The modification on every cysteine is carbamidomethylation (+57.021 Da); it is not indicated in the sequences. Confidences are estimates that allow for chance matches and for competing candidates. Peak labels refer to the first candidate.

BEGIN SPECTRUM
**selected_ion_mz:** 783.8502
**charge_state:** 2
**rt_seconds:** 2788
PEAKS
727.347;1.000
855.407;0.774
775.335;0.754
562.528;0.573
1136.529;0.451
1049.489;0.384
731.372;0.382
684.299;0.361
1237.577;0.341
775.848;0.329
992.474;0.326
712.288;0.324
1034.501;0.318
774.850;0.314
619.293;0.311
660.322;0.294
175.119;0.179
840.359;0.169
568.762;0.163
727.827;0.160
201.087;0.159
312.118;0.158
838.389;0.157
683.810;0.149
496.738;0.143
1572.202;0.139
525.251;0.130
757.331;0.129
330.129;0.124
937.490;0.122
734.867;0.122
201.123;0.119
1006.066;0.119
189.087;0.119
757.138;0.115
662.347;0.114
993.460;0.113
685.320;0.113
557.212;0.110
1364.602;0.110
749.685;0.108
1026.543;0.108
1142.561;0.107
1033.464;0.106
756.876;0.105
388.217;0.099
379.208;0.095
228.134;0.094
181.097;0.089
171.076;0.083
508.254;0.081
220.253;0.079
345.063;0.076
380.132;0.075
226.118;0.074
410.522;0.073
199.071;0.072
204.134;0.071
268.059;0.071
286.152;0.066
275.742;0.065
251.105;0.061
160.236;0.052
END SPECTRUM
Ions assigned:
- y(1) +R, 175.119
- y(3) +GF, 379.208
- y(6) +GYQ, 727.347
- y(7) +Q, 855.407
- y(8) +H, 992.474
- y(8)++, 496.738
- y(9) +G, 1049.489
- y(9)++, 525.251
- y(10) +S, 1136.529
- y(10)++, 568.762
- y(11) +T, 1237.577
- y(11)++, 619.293
- y(12)++ +E, 683.810
- b(2) +(ac)-AS, 201.087
- b(3) +E, 330.129
- b(7), 712.288
- b(8) +Q, 840.359
- y(7)-NH3, 838.389
- b(3)-H2O, 312.118
- b(6)-H2O, 557.212
- a(7), 684.299
- prec-H2O++, 774.850
- prec-NH3++, 775.335
- internal-TS-H2O, 171.076
- internal-TS, 189.087
Assignment: (ac)-ASETSGHQGYQGFR
Assignment confidence: high, 99%
Mods: acetylation on the N-terminus
Precursor error: -0.0 ppm
Explained intensity: 59%
Bonds covered: 9 of 13
From protein: Transcription factor 20 (TCF20, Q9UGU0)
Position in protein: 70-83
Species: Homo sapiens
Observed mass: 1565.686 Da
Residues whose order the peaks leave open: A1-S2, G9-Q11, G12-F13

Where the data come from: Biological source: Homo sapiens. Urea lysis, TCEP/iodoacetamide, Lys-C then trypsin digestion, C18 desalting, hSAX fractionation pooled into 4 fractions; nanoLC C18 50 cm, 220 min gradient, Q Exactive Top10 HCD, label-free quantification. Sample details: strain: NB4; material: cells; medium: RPMI-1640; method: label-free nanoLC-MS/MS, Q Exactive, Top10 HCD. Acquired with HCD fragmentation.